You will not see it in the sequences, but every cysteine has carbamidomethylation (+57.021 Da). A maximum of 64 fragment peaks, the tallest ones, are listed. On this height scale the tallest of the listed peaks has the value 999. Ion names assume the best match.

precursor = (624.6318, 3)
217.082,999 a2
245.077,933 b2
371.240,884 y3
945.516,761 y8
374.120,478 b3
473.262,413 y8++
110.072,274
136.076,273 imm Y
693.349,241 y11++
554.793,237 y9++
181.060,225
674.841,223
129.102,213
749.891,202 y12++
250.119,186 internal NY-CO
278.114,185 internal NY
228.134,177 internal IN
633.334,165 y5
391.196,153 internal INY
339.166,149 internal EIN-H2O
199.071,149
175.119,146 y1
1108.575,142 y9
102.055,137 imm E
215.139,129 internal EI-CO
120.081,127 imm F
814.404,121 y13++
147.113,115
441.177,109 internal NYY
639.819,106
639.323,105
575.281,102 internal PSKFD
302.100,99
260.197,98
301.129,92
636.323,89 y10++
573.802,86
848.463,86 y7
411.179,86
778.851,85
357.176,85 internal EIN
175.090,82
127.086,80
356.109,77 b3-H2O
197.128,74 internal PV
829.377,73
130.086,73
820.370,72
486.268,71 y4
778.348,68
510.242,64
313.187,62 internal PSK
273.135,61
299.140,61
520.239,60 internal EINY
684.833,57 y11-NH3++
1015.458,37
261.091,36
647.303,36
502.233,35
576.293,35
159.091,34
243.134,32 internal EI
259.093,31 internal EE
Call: DEEINYYPSKFDPVR (high)
Monoisotopic mass: 1870.8737 Da; Error: -0.1 ppm; Cleavages seen: 11 of 14; Order not fixed by the main ion series: D1-E2, S9-K10, P13-V14

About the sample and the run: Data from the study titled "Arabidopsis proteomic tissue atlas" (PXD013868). This sample is of Arabidopsis thaliana origin. Experimental condition: strain: Columbia-0; genotype: wild type. Peptides were produced with trypsin as the protease. For these measurements the instrument was Q Exactive HF and fragmentation was done by HCD.